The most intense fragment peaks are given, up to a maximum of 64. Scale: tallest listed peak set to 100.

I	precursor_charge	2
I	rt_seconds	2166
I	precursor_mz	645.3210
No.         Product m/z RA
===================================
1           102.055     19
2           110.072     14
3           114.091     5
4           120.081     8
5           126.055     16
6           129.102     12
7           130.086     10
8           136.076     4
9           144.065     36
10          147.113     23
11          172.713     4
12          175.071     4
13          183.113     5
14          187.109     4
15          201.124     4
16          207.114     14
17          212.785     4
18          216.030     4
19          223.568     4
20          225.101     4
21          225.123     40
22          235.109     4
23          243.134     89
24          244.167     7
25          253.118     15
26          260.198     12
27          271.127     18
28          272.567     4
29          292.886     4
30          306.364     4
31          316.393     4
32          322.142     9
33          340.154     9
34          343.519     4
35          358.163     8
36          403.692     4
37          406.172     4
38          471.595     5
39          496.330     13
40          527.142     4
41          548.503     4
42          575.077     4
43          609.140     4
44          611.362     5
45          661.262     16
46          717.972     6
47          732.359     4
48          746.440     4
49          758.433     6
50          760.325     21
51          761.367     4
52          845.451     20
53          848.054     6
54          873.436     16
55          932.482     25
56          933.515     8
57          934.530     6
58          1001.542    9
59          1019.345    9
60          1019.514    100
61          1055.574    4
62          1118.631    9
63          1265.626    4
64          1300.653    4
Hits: {"[+42.0106]-EVSSSFDHVIK": 0.99}
Elemental formula: C57H88N14O20
Theoretical neutral mass: 1288.6299 Da
Mass error: -1.9 ppm
Matched intensity: 63%
Bonds covered: 8 of 10
Organism: Homo sapiens
Neutral mass: 1288.627 Da
Identified fragments: 102.06 E immonium, 110.07 H immonium, 120.08 F immonium, 129.10 y1-H2O, 130.09 y1-NH3, 144.07 a1, 147.11 y1, 175.07 int(SS), 187.11 int(VS), 207.11 int(SF-CO), 235.11 int(SF), 243.13 a2, 253.12 b2-H2O, 260.20 y2, 271.13 b2, 322.14 int(SSF), 340.15 b3-H2O, 358.16 b3, 496.33 y4, 611.36 y5, 758.43 y6, 845.45 y7, 932.48 y8, 1019.51 y9

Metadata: Organism(s): Homo sapiens. For digestion, trypsin was used. The fragmentation method was HCD.